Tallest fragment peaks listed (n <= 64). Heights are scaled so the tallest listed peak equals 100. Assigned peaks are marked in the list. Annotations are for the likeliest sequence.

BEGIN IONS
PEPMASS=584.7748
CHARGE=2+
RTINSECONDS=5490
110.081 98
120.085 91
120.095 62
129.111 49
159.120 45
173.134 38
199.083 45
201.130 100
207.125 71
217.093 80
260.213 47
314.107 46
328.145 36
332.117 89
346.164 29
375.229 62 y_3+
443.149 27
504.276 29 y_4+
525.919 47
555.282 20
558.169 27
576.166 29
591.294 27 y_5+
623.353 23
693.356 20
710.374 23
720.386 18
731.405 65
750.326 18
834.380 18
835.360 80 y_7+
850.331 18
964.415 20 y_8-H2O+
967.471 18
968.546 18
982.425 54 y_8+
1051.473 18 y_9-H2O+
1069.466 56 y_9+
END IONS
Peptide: VSFDESQ[+0.9840]DLK (confidence 95%)
Molecular formula: C50H77N11O21 | Matched intensity: 21% | Backbone bonds with an ion: 6 of 9 | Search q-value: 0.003

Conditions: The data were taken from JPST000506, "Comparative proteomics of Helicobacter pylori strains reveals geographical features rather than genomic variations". The study profiles the whole proteomes of 7 Helicobacter pylori strains by LC-MS/MS. It searches the data against a non-redundant tryptic peptide database built from 52 sequenced H. pylori genomes, so that strains without a sequenced genome can also be analysed. Strains are clustered by proteome profile and compared with genome-based clustering, and phosphorylation sites are identified. The sample: organism: Helicobacter pylori. The digest was prepared with trypsin.